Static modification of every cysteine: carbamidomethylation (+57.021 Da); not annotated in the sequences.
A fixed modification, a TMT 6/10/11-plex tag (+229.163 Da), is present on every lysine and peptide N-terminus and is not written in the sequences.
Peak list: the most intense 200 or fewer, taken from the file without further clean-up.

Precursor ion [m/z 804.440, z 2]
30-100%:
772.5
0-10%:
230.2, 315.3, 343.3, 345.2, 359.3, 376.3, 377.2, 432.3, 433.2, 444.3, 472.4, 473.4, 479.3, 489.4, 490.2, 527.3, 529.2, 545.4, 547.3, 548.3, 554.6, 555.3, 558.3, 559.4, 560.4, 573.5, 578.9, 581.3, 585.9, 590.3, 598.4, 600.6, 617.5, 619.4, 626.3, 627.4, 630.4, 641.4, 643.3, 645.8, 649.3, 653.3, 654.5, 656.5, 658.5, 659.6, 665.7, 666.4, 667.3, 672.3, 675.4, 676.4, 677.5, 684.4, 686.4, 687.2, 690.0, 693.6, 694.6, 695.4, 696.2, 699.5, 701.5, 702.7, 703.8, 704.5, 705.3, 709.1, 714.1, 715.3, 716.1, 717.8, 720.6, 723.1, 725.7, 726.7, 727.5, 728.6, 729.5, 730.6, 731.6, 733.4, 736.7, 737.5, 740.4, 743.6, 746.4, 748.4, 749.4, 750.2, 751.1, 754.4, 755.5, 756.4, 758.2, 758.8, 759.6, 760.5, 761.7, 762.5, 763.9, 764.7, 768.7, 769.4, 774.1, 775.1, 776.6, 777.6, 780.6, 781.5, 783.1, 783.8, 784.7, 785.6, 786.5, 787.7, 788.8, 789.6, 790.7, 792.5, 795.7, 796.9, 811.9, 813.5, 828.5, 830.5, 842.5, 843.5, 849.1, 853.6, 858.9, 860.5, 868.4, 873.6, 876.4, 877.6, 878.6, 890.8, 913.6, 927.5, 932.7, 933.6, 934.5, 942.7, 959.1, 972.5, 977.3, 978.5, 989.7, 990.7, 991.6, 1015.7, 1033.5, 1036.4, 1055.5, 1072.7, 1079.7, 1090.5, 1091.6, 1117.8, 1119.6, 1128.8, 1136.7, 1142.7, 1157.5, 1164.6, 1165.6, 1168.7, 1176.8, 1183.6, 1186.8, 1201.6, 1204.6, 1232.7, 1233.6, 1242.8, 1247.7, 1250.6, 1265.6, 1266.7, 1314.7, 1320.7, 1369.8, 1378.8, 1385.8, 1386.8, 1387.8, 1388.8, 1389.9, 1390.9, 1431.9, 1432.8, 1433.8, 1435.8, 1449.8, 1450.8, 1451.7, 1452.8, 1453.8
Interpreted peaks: p-H2O²⁺ = 795.7
Sequence: LEM[Oxidation]EENQLK (fairly confident)
Modified residues: oxidation on M3; Elemental formula: C63[13C]8H120N14[15N]2O23S; Calculated monoisotopic mass: 1606.8642 Da; Bond coverage: 0 of 8; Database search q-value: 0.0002; Protein match: Janus kinase and microtubule-interacting protein 1 (JAKMIP1, Q96N16); Protein positions: 573-581; Stretches of unproven order: L1-K9

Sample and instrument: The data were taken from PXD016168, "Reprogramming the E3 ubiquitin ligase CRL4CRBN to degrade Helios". The biological source of the sample is Homo sapiens. Recorded for this sample: run type: fraction series; strain: Jurkat; material: cells; health: T-cell acute lymphoblastic leukemia cell line; time: 4 hours; tmt channels: vehicle (DMSO) x3, ALV1 1 µM, ALV2 1 µM; fraction: 15. Enzyme used for proteolysis: trypsin. MS instrument: Orbitrap Fusion Lumos | fragmentation: CID. Low-resolution MS/MS; allow 0.5 m/z on fragment masses.